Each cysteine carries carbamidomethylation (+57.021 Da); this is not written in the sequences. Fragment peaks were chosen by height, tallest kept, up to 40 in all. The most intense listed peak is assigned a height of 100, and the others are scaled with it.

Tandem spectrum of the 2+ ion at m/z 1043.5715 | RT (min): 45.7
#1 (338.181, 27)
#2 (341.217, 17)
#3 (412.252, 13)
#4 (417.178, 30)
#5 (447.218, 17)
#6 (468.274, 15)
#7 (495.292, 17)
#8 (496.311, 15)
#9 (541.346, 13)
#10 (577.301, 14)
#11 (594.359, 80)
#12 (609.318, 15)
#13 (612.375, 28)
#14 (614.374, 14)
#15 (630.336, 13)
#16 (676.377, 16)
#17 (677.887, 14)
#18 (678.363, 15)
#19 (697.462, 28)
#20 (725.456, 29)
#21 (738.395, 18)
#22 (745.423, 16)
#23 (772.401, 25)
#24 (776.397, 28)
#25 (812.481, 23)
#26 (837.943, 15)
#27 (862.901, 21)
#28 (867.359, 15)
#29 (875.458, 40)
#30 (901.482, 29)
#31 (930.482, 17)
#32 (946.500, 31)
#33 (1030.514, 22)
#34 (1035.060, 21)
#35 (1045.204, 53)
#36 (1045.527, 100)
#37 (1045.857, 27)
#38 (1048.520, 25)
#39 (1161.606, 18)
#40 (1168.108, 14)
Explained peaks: y2+ = 338.181; b4+ = 341.217; b5+ = 412.252; b6-H2O+ = 495.292; b7-H2O+ = 594.359; b7+ = 612.375; a8+ = 697.462; b8+ = 725.456; b9+ = 812.481; y14++ = 837.943; y8-NH3+ = 1030.514; precursor-NH3++ = 1035.060
Candidate: LGGLATVLSNLYIYQAAYR
Probability: 90%
Close rivals: none in contention
Theoretical neutral mass: 2085.1259 Da
Matched intensity: 33%
Order taken from the database: L1-L4, T6-V7, N10-A17, Y18-R19

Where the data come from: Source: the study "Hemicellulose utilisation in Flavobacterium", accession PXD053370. organism=Flavobacterium sp. F52. The protein sample was treated with trypsin for digestion. Measured on Orbitrap Fusion.